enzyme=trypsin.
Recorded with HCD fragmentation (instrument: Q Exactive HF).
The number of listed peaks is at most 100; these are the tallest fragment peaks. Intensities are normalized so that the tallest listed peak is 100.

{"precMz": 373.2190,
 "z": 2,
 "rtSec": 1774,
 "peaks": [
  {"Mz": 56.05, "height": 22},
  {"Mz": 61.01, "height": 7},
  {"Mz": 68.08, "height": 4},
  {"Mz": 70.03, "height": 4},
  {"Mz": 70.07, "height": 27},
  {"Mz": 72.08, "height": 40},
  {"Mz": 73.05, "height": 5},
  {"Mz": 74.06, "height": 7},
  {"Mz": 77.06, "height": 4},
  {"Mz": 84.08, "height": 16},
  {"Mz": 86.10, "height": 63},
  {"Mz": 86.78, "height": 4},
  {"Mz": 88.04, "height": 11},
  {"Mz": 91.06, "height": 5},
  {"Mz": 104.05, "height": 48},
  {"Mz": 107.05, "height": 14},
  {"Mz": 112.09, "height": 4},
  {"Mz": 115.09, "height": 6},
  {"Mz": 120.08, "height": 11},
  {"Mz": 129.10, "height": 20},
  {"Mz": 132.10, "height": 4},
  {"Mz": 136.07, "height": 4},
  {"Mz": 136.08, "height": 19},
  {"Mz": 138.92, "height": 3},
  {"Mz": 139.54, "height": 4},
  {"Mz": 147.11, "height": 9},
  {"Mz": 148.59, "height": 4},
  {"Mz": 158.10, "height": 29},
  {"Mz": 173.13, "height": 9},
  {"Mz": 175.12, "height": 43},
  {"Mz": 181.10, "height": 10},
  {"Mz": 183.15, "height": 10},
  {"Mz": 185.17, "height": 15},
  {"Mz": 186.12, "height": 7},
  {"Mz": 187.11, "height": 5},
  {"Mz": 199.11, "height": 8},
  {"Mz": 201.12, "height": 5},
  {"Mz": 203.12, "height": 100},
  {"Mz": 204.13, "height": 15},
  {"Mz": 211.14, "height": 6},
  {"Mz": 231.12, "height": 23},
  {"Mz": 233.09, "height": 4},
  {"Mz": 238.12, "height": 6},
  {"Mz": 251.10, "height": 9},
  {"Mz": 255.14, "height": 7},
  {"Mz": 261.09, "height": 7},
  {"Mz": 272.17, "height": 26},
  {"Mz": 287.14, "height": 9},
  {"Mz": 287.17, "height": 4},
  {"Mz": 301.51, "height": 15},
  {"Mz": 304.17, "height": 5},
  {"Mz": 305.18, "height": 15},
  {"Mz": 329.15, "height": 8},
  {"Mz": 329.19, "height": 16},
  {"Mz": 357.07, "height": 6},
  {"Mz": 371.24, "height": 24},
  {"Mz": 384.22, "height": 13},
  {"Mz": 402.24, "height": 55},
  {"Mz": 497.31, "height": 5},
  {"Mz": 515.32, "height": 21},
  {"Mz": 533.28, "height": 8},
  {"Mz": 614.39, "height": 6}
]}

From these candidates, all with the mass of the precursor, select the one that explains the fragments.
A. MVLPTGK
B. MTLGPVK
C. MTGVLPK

A, MVLPTGK. Matching the b and y ions to the spectrum gives 7 for A, 3 for B and 3 for C.

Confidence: near certain, 99%
Assigned peaks: 203.12: a2, 86.10: imm L/I, 402.24: y4, 104.05: imm M, 72.08: imm V, 70.07: imm P, 231.12: b2, 515.32: y5, 129.10: y1-H2O, 84.08: imm K-NH3, 305.18: y3, 204.13: y2, 384.22: y4-H2O, 183.15: int LP-CO, 181.10: int PT-H2O, 147.11: y1, 199.11: int PT, 186.12: y2-H2O, 74.06: imm T, 614.39: y6, 211.14: int LP, 497.31: y5-H2O, 187.11: y2-NH3, 287.17: y3-H2O